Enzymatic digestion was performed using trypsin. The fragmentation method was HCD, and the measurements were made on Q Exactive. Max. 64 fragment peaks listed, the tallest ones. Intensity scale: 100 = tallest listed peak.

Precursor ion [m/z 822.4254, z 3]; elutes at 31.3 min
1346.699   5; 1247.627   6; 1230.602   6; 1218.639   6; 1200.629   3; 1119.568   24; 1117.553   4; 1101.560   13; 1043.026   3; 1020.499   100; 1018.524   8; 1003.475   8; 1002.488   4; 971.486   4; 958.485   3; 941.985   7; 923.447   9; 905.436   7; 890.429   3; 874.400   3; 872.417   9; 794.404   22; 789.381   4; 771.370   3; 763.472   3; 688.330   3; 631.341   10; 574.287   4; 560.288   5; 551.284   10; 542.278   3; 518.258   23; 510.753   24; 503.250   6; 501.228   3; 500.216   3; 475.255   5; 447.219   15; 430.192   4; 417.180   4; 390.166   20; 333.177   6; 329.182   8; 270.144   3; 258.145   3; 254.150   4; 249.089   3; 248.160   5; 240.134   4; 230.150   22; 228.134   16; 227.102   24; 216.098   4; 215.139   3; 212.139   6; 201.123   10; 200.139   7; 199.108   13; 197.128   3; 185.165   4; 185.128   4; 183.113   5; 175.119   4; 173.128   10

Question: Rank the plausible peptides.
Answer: TKPATM[+15.9949]TTGLTVQVPEYIANGEK 0.99

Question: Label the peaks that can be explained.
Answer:
y3: 333.177
y4: 447.219
y5: 518.258
y6: 631.341
y7: 794.404
y8: 923.447
y9: 1020.499
y9++: 510.753
y11: 1247.627
b2: 230.150
b9: 905.436
b10: 1018.524
b11: 1119.568
b11++: 560.288
b12: 1218.639
b13: 1346.699
y2-H2O: 258.145
y4-NH3: 430.192
y5-NH3: 501.228
y9-H2O: 1002.488
y9-NH3: 1003.475
y11-NH3: 1230.602
b2-H2O: 212.139
b11-H2O: 1101.560
b11-H2O++: 551.284
b12-H2O: 1200.629
TV-CO internal: 173.128
TV-H2O internal: 183.113
IA internal: 185.128
VP internal: 197.128
PE-CO internal: 199.108
VQ-CO internal: 200.139
TV internal: 201.123
LT internal: 215.139
PE internal: 227.102
VQ internal: 228.134
TM[+15.9949] internal: 249.089
PAT internal: 270.144
TVQ internal: 329.182
PEY internal: 390.166
PATM[+15.9949] internal: 417.180
PEYI internal: 503.250
PEYIA internal: 574.287
PEYIAN internal: 688.330

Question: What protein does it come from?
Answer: Elongation factor P-like protein (VSAL_I1536, B6ELB8), residues 152 to 174.

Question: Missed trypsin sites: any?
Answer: No.